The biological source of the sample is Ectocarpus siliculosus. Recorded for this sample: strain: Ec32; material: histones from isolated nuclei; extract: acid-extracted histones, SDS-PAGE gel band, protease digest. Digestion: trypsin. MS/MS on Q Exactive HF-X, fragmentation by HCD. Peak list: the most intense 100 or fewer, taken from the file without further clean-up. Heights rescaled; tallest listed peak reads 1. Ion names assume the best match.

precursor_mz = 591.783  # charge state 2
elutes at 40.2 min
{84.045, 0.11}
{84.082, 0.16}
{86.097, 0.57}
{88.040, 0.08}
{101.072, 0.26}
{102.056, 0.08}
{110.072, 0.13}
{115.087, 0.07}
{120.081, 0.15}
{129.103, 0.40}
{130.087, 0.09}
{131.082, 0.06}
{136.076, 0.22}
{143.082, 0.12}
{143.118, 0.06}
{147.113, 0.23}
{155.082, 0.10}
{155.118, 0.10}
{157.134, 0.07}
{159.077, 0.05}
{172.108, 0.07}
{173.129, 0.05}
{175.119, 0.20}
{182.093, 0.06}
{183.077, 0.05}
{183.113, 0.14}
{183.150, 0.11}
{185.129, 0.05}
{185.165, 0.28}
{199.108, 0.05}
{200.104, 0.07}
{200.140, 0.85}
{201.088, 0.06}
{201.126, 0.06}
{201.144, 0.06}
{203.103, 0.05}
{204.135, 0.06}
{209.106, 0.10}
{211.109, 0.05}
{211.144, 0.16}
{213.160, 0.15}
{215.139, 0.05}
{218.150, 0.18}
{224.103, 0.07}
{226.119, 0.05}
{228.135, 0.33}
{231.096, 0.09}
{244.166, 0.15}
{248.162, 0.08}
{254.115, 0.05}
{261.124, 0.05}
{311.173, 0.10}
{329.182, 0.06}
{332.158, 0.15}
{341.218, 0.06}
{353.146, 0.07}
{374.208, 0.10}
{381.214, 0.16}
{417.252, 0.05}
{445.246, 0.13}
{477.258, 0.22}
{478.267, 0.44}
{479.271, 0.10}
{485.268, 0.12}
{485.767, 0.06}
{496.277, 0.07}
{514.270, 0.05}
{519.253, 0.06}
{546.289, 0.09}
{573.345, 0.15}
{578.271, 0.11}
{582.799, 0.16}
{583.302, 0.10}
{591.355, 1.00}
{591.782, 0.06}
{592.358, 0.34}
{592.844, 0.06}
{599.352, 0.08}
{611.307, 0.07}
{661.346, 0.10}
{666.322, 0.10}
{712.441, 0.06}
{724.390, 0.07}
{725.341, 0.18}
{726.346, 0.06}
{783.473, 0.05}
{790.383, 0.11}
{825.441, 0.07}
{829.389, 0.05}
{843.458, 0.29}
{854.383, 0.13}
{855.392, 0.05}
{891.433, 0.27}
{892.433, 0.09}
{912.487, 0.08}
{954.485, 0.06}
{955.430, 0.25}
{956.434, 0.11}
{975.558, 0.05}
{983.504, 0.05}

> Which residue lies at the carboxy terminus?
Residue: arginine (R).

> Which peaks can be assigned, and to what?
y1: 175.12
y5: 578.27
y6: 725.34
y7: 854.38
y8: 955.43
b2: 228.14
b3: 329.18
y5-CH4SO: 514.27
y6-CH4SO: 661.35
y7-CH4SO: 790.38
y8-CH4SO: 891.43
b2-NH3: 211.11
b3-H2O: 311.17
a2: 200.14
precursor²⁺: 591.78
immonium E-H2O: 84.05
immonium L/I: 86.10
immonium E: 102.06
immonium F: 120.08
a2+i: 201.14
y6+i: 726.35
y7+i: 855.39
y8-CH4SO+i: 892.43
y8+i: 956.43

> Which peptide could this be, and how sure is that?
NLTEFNAM[Oxidation]AR
Confidence: high, 99%